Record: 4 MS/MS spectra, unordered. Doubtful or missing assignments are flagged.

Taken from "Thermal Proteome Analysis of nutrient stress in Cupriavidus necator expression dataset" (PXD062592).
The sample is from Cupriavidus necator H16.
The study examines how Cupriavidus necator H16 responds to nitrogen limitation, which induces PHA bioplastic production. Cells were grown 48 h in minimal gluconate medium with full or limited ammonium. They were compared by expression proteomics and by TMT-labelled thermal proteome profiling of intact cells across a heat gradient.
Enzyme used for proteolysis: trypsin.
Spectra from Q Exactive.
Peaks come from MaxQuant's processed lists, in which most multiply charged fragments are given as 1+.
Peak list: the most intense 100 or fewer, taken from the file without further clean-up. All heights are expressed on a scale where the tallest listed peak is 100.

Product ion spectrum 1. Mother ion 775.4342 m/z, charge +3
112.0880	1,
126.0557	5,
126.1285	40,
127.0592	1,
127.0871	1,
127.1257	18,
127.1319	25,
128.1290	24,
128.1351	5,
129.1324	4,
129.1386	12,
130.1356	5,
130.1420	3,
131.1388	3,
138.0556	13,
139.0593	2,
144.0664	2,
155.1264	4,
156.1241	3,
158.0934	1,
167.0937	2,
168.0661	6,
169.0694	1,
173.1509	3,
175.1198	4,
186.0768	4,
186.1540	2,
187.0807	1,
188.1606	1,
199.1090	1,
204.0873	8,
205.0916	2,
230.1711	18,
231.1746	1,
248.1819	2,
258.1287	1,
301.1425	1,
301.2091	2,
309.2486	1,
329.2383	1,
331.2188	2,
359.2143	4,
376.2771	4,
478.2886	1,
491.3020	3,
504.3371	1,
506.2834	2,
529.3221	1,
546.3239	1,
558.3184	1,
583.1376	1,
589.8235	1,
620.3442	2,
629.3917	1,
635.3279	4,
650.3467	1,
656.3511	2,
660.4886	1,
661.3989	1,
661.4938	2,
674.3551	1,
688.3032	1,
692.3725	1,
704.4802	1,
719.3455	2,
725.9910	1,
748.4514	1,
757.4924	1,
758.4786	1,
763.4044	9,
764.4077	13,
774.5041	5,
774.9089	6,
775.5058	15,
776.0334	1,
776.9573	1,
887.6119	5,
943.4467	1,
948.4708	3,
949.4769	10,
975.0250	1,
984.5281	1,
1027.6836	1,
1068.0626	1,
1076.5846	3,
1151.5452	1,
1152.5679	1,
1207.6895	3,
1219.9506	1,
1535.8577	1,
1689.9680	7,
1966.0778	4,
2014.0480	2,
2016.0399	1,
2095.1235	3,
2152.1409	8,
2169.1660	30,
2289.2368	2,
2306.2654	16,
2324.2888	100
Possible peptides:
- (tmt)-EFEH(cam)GNSGHRPGK(tmt)K(tmt) (prob. 20%)
- (tmt)-EFEHGNSGH(cam)RPGK(tmt)K(tmt) (prob. 15%)
Positional isomers that this scan does not fully resolve.
Peaks accounted for (top candidate): 2324.2888 precursor, 126.1285 reporter ion, 127.1319 reporter ion, 128.1290 reporter ion, 127.1257 reporter ion, 230.1711 whole tag, 129.1386 reporter ion, 1689.9680 y11, 130.1356 reporter ion, 887.6119 y4, 128.1351 reporter ion, 1966.0778 y13, 359.2143 b1, 129.1324 reporter ion, 376.2771 y1, 635.3279 b3, 131.1388 reporter ion, 130.1420 reporter ion, 719.3455 b10²⁺, 331.2188 a1, 506.2834 b2, 478.2886 a2, 748.4514 y10²⁺, 231.1746 whole tag iso1, 975.0250 b13²⁺, 112.0880 imm. R-NH3

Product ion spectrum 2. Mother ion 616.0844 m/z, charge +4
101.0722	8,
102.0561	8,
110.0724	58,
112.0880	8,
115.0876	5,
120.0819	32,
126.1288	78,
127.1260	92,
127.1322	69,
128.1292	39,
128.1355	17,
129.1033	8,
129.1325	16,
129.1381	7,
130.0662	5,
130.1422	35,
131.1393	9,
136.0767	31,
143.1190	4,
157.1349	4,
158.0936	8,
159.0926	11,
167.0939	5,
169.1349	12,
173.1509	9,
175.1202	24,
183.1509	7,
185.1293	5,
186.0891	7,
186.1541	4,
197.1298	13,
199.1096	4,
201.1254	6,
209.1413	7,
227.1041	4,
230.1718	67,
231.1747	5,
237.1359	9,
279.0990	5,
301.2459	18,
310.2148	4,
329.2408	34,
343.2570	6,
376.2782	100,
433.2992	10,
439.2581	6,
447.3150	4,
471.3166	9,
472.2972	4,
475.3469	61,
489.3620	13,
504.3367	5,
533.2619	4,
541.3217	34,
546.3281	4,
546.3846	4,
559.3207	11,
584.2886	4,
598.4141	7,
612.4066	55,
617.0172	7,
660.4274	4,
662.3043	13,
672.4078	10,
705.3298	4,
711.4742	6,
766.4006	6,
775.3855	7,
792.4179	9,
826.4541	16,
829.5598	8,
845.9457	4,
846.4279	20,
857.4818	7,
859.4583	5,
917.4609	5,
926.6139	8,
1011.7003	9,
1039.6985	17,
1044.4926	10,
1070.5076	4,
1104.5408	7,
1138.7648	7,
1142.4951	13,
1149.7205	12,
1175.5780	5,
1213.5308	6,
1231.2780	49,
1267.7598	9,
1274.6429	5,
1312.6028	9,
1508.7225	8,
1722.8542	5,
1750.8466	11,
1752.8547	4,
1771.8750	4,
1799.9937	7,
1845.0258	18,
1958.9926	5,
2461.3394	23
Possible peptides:
- (tmt)-VPDIGDYDAVPVIEVHVK(tmt), carrying a potassium ion in place of a proton (+37.956 Da) at an undetermined site (prob. 90%)
Peaks accounted for: 376.2782 y1, 127.1260 reporter ion, 126.1288 reporter ion, 127.1322 reporter ion, 230.1718 whole tag, 475.3469 y2, 110.0724 imm. H, 612.4066 y3, 128.1292 reporter ion, 130.1422 reporter ion, 329.2408 b1, 541.3217 b3, 136.0767 imm. Y, 301.2459 a1, 128.1355 reporter ion, 129.1325 reporter ion, 826.4541 b6, 1142.4951 b8, 197.1298 int(VP), 169.1349 int(VP-CO), 1149.7205 y8, 1750.8466 b14, 237.1359 int(VH), 1312.6028 b10, 131.1393 reporter ion, 1508.7225 b12, 102.0561 imm. E, 209.1413 int(VH-CO), 129.1381 reporter ion, 1213.5308 b9, 711.4742 y4, 439.2581 int(PVIE), 279.0990 int(DY), 231.1747 whole tag iso1, 1722.8542 a14, 660.4274 y10²⁺, 310.2148 int(PVI)

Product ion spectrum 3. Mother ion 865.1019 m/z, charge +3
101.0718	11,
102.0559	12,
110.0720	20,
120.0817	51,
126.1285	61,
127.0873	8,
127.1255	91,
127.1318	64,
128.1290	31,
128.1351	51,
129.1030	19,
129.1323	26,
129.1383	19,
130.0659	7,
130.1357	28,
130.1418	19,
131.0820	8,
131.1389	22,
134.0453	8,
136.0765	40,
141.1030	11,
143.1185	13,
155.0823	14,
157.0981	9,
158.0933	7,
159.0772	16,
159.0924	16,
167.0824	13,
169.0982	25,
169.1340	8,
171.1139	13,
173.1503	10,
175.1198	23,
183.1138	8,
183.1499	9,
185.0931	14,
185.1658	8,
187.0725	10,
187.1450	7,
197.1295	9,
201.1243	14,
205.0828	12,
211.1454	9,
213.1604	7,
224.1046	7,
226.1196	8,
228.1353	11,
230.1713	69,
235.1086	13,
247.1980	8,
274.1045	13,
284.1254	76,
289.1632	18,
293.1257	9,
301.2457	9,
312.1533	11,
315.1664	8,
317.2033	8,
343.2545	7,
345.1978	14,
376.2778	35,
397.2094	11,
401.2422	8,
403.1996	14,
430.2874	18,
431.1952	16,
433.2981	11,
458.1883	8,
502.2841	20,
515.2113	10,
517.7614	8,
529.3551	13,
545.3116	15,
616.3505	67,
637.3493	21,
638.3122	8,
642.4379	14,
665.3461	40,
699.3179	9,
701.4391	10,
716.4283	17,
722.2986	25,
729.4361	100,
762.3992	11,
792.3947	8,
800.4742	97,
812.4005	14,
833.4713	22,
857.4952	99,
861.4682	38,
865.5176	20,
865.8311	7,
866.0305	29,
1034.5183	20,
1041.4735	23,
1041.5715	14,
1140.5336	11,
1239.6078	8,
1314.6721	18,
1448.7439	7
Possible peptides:
- (tmt)-DVTAIAGPSSEGMLVTLPADFSAD (prob. 99%)
Elemental formula: C110[13C]4H182N25[15N]O40S | Order taken from the database: V2-T3, P8-S9, S10-G12, M13-L17, P18-S22
Peaks accounted for: 729.4361 b5, 857.4952 b7, 800.4742 b6, 127.1255 reporter ion, 284.1254 int(PAD), 230.1713 whole tag, 616.3505 b4, 127.1318 reporter ion, 126.1285 reporter ion, 128.1351 reporter ion, 120.0817 imm. F, 128.1290 reporter ion, 130.1357 reporter ion, 129.1323 reporter ion, 722.2986 y7, 131.1389 reporter ion, 129.1383 reporter ion, 130.1418 reporter ion, 1314.6721 b12, 431.1952 int(EGML), 545.3116 b3, 1041.5715 b9, 345.1978 b1, 274.1045 y3-H2O, 102.0559 imm. E, 205.0828 y2, 397.2094 int(LPAD), 187.0725 y2-H2O, 701.4391 a5, 226.1196 int(AGP), 134.0453 y1, 458.1883 int(PSSEG), 317.2033 a1

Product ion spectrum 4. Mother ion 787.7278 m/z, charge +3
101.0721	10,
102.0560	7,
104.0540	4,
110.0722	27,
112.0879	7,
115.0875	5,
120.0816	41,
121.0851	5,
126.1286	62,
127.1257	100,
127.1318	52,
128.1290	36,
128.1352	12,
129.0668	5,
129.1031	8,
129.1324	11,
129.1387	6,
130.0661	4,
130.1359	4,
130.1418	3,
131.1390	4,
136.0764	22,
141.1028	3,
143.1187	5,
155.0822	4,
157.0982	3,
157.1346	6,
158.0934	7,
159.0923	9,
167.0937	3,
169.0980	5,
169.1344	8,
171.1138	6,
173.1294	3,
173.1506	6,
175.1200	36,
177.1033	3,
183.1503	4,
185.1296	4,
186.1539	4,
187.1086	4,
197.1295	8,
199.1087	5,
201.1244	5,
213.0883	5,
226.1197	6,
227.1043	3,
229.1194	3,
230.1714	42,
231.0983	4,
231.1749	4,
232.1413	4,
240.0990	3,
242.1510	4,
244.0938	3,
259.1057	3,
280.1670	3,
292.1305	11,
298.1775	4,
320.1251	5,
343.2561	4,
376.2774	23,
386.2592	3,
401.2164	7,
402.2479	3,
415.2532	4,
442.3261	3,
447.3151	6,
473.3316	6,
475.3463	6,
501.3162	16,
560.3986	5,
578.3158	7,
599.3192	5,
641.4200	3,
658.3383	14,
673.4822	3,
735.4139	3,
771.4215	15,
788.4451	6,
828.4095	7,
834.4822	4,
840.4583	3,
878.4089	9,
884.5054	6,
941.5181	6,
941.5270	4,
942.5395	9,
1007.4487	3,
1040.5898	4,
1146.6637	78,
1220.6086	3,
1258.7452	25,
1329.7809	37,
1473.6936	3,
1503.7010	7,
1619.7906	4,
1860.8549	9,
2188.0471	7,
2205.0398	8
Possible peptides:
- (tmt)-GQYYSLPQLGEELDVAVGR and a potassium ion in place of a proton (+37.956 Da), position not fixed by the fragments (prob. 90%)
Peaks accounted for: 127.1257 reporter ion, 126.1286 reporter ion, 127.1318 reporter ion, 230.1714 whole tag, 128.1290 reporter ion, 175.1200 y1, 136.0764 imm. Y, 501.3162 y5, 128.1352 reporter ion, 129.1324 reporter ion, 101.0721 imm. Q, 1860.8549 b14, 158.0934 y1-NH3, 1503.7010 b11, 828.4095 b5, 578.3158 b3, 112.0879 imm. R-NH3, 102.0560 imm. E, 129.1387 reporter ion, 599.3192 y6-NH3, 415.2532 b2, 131.1390 reporter ion, 231.1749 whole tag iso1, 130.1359 reporter ion, 232.1413 y2, 402.2479 y4, 130.1418 reporter ion, 840.4583 y8-H2O, 1007.4487 y9-H2O